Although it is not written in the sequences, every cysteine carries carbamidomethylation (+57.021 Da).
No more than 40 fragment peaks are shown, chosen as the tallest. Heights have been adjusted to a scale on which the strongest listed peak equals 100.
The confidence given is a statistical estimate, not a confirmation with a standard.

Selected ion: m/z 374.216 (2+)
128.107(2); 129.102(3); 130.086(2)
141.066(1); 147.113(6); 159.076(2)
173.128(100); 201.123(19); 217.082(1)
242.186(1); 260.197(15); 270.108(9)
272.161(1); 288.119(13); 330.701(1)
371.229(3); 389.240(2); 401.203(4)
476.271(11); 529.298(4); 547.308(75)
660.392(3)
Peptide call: SLASEIK
Confidence: 99%
Other candidates: nothing close
Order not shown by the fragments: none
What each peak is: 129.102 -> y1-18, 130.086 -> y1-17, 141.066 -> int. AS-18, 147.113 -> y1, 159.076 -> int. AS, 173.128 -> a2, 201.123 -> b2, 217.082 -> int. SE, 242.186 -> y2-18, 260.197 -> y2, 270.108 -> int. ASE-18, 272.161 -> b3, 288.119 -> int. ASE, 330.701 -> y6^2+, 371.229 -> y3-18, 389.240 -> y3, 401.203 -> int. LASE, 476.271 -> y4, 529.298 -> y5-18, 547.308 -> y5, 660.392 -> y6

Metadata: Conditions of this sample: run type: standard. Fragmentation used: HCD. Material: synthetic peptides.